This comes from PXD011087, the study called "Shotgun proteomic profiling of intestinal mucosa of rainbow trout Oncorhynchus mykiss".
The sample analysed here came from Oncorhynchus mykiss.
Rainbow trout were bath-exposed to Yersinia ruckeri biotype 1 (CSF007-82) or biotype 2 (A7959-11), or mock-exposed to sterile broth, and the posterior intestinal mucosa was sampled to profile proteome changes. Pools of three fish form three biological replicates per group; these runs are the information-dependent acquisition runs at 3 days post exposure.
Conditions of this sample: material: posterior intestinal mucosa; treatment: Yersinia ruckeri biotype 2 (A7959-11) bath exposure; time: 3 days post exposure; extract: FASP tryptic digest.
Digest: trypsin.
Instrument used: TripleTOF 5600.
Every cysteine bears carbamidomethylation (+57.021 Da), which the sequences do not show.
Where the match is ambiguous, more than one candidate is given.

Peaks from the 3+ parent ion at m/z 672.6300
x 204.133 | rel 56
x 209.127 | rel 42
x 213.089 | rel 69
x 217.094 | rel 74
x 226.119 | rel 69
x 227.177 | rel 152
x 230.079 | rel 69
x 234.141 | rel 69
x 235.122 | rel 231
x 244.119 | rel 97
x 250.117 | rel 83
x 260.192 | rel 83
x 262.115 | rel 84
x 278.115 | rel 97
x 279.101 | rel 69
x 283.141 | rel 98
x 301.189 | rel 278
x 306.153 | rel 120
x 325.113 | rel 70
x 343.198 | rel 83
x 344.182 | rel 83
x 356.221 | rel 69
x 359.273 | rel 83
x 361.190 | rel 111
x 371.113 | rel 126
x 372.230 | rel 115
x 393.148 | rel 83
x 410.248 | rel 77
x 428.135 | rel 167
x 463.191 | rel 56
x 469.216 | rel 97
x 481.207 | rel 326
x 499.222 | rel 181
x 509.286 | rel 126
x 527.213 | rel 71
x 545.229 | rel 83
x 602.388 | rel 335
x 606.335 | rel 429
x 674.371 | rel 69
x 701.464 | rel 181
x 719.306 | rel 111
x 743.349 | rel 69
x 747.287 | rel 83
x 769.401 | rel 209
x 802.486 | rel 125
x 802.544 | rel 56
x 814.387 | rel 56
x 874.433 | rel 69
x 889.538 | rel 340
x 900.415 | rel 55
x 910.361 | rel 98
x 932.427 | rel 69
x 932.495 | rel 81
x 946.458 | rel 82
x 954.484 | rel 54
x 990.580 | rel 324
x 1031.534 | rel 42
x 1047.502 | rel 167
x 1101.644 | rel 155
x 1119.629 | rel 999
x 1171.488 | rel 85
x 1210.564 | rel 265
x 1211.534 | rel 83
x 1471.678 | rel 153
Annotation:
204.133	y2 +GK
301.189	y3 +P
372.230	y4 +A
509.286	y5 +H
606.335	y6 +P
769.401	y7 +Y
1047.502	y9 +DY
1210.564	y10 +Y
1471.678	y12 +FN
814.387	y14(2+) +GV
900.415	y16(2+) +GD
545.229	b6
428.135	b5-H2O
527.213	b6-H2O
226.119	int. APG
230.079	int. GDG
361.190	int. VFN
Proposed peptide: ESGDGVFNYDYYPHAPGK
Confidence: 99%
Could also be: nothing close
Modified residues: none
Chemical formula: C92H122N22O30
Neutral mass: 2014.868 Da
Order not fixed by the main ion series: E1-S2, G3-D4, G5-V6, F7-N8, D10-Y11, G17-K18